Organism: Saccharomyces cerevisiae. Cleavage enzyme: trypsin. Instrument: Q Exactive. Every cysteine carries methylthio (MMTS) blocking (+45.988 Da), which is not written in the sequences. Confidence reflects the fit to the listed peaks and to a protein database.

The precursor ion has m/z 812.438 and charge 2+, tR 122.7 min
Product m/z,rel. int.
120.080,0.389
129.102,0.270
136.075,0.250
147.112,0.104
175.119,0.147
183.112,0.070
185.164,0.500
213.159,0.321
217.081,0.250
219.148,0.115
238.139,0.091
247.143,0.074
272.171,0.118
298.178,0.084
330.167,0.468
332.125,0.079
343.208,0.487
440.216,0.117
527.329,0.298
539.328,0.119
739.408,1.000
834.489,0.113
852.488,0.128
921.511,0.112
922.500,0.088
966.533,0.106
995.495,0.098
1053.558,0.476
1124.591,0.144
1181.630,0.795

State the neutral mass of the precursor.
1622.861 Da, obtained as 2 × (m/z − 1.00728).

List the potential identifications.
1. TDLLGASNIPDALPAR (confidence 99%)

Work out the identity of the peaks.
* 175.119 = y1
* 217.081 = b2
* 330.167 = b3
* 343.208 = y3
* 440.216 = internal NIPD
* 527.329 = y5
* 739.408 = y7
* 834.489 = y8-18
* 852.488 = y8
* 966.533 = y9
* 1053.558 = y10
* 1124.591 = y11
* 1181.630 = y12

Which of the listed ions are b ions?
b2 and b3.